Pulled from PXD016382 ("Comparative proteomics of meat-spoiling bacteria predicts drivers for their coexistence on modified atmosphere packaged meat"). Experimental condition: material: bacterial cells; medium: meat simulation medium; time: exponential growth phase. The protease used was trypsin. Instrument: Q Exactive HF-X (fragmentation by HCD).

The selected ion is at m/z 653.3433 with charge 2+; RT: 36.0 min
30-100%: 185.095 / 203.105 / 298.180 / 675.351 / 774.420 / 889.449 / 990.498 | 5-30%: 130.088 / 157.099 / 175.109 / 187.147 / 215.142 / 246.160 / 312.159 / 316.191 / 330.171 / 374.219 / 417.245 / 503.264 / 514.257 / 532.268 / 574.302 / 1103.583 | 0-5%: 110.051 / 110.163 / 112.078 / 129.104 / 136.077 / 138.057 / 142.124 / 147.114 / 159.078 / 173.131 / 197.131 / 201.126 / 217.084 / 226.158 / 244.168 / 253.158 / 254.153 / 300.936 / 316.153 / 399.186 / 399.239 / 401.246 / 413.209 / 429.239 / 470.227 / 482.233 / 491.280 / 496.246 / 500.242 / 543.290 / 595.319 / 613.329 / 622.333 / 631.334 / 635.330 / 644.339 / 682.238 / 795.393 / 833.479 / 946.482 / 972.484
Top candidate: TTITDVTAEQAR
ID confidence: confident, 99%
Calculated monoisotopic mass: 1304.6572 Da; Explained intensity: 84%; Bonds covered: 9 of 11; Observed mass: 1304.672 Da; Residues whose order the peaks leave open: A11-R12
Peak assignments:
- y9, 990.498
- y6, 675.351
- y8, 889.449
- b2, 203.105
- b3-H2O, 298.180
- y7, 774.420
- b2-H2O, 185.095
- y5, 574.302
- y10, 1103.583
- a2, 175.109
- internal TI, 215.142
- internal TI-CO, 187.147
- y4, 503.264
- y3, 374.219
- internal ITD, 330.171
- b3, 316.191
- internal ITD-H2O, 312.159
- b5, 532.268
- b5-H2O, 514.257
- y2, 246.160
- b6-H2O, 613.329
- internal TDV, 316.153
- internal TD, 217.084
- y9-H2O, 972.484
- internal TI-H2O, 197.131
- b6, 631.334
- internal ITDV, 429.239
- y10-H2O²⁺, 543.290
- internal VT, 201.126
- precursor-H2O²⁺, 644.339
- internal VT-CO, 173.131